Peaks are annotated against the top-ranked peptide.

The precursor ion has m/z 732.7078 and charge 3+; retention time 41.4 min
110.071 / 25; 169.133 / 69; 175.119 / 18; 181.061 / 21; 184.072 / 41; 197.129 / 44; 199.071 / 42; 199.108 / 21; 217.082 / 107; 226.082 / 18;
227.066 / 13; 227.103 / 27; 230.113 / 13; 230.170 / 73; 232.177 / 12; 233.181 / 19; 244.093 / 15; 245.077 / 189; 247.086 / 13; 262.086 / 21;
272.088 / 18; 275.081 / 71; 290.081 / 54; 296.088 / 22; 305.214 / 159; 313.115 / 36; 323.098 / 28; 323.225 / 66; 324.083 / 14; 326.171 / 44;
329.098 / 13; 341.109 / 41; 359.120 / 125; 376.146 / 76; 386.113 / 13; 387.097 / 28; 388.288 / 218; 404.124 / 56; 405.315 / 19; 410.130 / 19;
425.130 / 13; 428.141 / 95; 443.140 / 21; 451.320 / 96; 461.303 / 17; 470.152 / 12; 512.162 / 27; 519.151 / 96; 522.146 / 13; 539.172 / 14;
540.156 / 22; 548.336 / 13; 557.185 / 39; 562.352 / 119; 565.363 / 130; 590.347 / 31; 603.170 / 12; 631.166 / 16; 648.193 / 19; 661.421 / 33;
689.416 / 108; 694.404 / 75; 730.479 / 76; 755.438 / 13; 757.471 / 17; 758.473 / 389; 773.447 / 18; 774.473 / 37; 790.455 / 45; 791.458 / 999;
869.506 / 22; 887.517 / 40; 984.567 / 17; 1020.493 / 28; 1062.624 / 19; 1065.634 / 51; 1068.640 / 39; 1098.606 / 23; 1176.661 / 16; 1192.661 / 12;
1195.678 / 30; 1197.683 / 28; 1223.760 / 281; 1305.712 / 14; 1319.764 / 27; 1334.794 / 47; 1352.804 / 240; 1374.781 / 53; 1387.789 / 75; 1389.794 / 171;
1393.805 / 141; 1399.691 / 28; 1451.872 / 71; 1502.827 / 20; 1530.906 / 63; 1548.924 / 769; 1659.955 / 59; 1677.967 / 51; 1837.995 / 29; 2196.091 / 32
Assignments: 169.13 [internal PV-CO], 197.13 [internal PV], 199.11 [internal EP-CO], 217.08 [a2], 226.08 [internal EN-H2O], 227.07 [b2-H2O], 227.10 [internal EP], 244.09 [internal EN], 245.08 [b2], 247.09 [internal NC(+57.02)-CO], 262.09 [internal C(+57.02)E-CO], 275.08 [internal NC(+57.02)], 290.08 [internal C(+57.02)E], 305.21 [tag ion], 326.17 [internal EPV], 341.11 [b3-H2O], 359.12 [b3], 386.11 [internal ENC(+57.02)-H2O], 404.12 [internal ENC(+57.02)], 451.32 [y1], 519.15 [b4], 548.34 [y2-NH3], 562.35 [internal EK(+304.21)], 565.36 [y2], 631.17 [b5-NH3], 648.19 [b5], 661.42 [internal VEK(+304.21)], 694.40 [y3], 758.47 [internal PVEK(+304.21)], 773.45 [y4-H2O], 791.46 [y4], 984.57 [internal PVEK(+304.21)PE], 1223.76 [y5], 1334.79 [y6-H2O], 1352.80 [y6], 1451.87 [y7], 1530.91 [y8-H2O], 1548.92 [y8], 1659.96 [y9-H2O], 1677.97 [y9], 1838.00 [y10]
Top candidate: DENC(+57.02)EPVEK(+304.21)PENK(+304.21)
Estimated probability: 99%
Lower-ranked matches: n/a
Modified residues: carbamidomethylation on C4, a TMTpro tag on K9 and a TMTpro tag on K13
Molecular formula: C80[13C]14H152N20[15N]4O33S
Precursor error: -0.4 ppm
Source protein: Family with sequence similarity 114, member A2 (Fam114a2, A0ABK0LAK6)
Protein's organism: Rattus norvegicus
Neutral mass: 2195.102 Da
Order not fixed by the main ion series: D1-E2

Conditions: This one is from Rattus norvegicus. The sample: material: hippocampus; time: young adult (8 weeks old at start); tmt mix: ethanol gavage and water gavage rats; fraction: 8. Digested with trypsin. Which instrument? Q Exactive HF.